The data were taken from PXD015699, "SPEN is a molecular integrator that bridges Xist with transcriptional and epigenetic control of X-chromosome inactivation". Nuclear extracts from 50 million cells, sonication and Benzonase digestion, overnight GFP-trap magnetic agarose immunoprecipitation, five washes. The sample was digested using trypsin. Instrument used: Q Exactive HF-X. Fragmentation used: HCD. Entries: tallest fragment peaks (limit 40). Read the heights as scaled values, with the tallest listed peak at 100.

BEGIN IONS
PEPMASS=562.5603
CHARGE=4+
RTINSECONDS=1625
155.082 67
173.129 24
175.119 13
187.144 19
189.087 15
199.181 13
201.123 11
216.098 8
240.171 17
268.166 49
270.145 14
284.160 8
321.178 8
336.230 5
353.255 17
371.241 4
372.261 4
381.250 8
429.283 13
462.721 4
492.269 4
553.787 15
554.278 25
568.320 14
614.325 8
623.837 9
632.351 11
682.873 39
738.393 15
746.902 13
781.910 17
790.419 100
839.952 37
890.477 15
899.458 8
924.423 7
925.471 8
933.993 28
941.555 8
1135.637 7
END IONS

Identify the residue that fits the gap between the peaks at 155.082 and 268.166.
A residue mass of 113.084, that of leucine or isoleucine (L/I), matches the observed gap of 113.084.

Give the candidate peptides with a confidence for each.
GPLLSTVSQTQGHNAAQKGPKK (prob. 0.99)

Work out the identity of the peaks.
790.419,y15^2+
155.082,b2
268.166,b3
682.873,y13^2+
839.952,y16^2+
933.993,y18^2+
173.129,internal-LS-28
240.171,a3
353.255,a4
189.087,internal-ST
738.393,y14-17^2+
890.477,y17^2+
568.320,y11^2+
429.283,y4
746.902,y14^2+
632.351,y12^2+
201.123,internal-LS
623.837,y12-17^2+
941.555,y9
381.250,b4
216.098,internal-SQ
1135.637,y11
372.261,y3

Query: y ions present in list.
y3, y4, y9, y11, y12, y13, y14, y15, y16, y17 and y18.

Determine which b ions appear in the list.
b2, b3 and b4.

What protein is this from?
Kinesin-like protein (Kifc5b, E9PUA5), residues 70 to 91.

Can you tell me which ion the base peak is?
The peak at m/z 790.419 is y15^2+: the last 15 residues (SQTQGHNAAQKGPKK), charge 2+.